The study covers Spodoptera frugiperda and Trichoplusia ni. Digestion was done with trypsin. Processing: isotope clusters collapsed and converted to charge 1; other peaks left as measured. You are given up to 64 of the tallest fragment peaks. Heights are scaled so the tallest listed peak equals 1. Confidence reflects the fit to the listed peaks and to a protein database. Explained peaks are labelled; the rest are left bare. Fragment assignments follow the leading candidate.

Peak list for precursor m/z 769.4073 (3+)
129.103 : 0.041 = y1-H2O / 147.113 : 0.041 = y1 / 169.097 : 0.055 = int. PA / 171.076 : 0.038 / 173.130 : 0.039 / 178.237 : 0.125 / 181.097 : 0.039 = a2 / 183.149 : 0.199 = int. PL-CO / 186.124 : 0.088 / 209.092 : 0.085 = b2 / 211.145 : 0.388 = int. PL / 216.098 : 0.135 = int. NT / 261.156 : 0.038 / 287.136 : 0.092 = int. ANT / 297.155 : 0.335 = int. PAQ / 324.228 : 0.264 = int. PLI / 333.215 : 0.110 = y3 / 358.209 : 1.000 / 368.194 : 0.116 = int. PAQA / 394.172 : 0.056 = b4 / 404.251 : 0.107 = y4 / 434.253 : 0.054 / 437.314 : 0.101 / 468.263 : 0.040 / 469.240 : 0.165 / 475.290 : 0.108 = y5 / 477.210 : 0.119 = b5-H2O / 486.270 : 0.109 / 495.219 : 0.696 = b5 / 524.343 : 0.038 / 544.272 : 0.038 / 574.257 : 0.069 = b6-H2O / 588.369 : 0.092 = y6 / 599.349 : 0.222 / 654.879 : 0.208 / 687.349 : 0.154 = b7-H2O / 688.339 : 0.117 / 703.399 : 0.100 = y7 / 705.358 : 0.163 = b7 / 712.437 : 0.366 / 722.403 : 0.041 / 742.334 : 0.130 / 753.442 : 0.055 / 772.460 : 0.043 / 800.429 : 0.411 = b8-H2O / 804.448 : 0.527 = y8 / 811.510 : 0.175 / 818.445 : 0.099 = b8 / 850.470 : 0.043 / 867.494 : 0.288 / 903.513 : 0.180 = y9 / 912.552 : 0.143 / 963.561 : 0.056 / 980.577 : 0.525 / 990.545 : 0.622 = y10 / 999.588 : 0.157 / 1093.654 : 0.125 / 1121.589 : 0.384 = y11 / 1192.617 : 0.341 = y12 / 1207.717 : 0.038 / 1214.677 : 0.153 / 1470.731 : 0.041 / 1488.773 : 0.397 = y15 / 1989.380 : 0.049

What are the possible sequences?
[Gln->pyro-Glu]-QPANTPLIPAQAMSVTDLAASVK
Confidence: secure, 99%

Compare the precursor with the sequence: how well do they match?
A theoretical m/z of 769.4069 puts the error at +0.6 ppm.